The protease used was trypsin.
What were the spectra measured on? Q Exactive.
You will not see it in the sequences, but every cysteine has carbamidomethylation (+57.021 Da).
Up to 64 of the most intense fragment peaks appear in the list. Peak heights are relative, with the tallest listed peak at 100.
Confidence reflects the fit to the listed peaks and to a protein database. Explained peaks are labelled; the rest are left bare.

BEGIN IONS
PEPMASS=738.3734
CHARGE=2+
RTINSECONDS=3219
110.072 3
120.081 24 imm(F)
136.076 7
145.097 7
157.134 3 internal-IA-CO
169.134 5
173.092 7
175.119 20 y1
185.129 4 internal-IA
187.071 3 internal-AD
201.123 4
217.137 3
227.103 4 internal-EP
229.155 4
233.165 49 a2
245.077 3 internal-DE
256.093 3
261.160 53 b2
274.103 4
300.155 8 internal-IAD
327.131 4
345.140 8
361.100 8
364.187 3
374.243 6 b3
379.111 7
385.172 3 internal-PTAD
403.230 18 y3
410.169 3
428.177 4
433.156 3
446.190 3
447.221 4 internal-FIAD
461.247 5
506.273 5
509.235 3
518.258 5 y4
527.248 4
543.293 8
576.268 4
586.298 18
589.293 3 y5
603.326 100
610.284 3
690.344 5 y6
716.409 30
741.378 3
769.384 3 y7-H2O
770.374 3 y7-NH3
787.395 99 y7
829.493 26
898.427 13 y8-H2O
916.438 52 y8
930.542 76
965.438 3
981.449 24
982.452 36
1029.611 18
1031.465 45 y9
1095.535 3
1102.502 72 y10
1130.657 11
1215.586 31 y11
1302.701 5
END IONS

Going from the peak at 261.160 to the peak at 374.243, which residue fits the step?
The step is 113.083; leucine or isoleucine (L/I) has residue mass 113.084 and matches it.

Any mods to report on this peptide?
None to report.

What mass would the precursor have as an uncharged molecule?
The m/z less the proton mass (1.00728), all multiplied by 2, is 1474.732 Da.

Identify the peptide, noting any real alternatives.
- LFIADEPTADLDR, confident
Probable co-eluting peptide: TAGDTVTLIPPAYR (2+, m/z 737.90): 173.092 (b2), 345.140 (b4), 446.190 (b5), 506.273 (y4), 603.326 (y5), 716.409 (y6), 829.493 (y7), 930.542 (y8), 1029.611 (y9), 1130.657 (y10), 1302.701 (y12)